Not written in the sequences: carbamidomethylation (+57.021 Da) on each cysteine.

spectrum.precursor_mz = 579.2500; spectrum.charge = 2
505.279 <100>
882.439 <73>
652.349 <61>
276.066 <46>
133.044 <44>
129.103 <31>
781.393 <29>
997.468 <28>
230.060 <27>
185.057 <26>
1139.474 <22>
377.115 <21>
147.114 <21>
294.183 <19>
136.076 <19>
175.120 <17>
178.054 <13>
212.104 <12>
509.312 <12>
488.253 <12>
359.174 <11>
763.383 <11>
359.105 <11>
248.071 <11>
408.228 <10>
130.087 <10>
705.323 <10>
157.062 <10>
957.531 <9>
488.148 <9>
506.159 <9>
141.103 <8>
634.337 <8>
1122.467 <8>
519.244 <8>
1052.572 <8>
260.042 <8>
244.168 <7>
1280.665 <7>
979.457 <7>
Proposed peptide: CDTEFPNFK
Confidence: 0.99
Other possibilities: none close
Mods: only the fixed ones | Elemental formula: C51H72N12O17S | Precursor mass error: -0.4 ppm | Backbone bonds with an ion: 8 of 8 | Source protein: Replication protein A 70 kDa DNA-binding subunit (RPA1, P27694) | Residues: 503-511 | Organism: Homo sapiens | Observed mass: 1156.485 Da | Residues whose order the peaks leave open: none
Annotation: y4+ = 505.279, y7+ = 882.439, y5+ = 652.349, b2+ = 276.066, a1+ = 133.044, y1-H2O+ = 129.103, y6+ = 781.393, y8+ = 997.468, b3+ = 377.115, y1+ = 147.114, y2+ = 294.183, int PN = 212.104, y4-NH3+ = 488.253, int FPN = 359.174, y6-H2O+ = 763.383, b3-H2O+ = 359.105, a2+ = 248.071, y3+ = 408.228, y1-NH3+ = 130.087, b4-H2O+ = 488.148, b4+ = 506.159, y8-H2O+ = 979.457

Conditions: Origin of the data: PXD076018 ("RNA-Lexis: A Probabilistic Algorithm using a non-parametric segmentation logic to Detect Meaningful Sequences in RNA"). Sample source (organism): Homo sapiens. For digestion, trypsin was used. Mass spectrometer: Orbitrap Exploris 480. These are deconvoluted peaks, so an ion of higher charge, the precursor included, can appear at its 1+ m/z.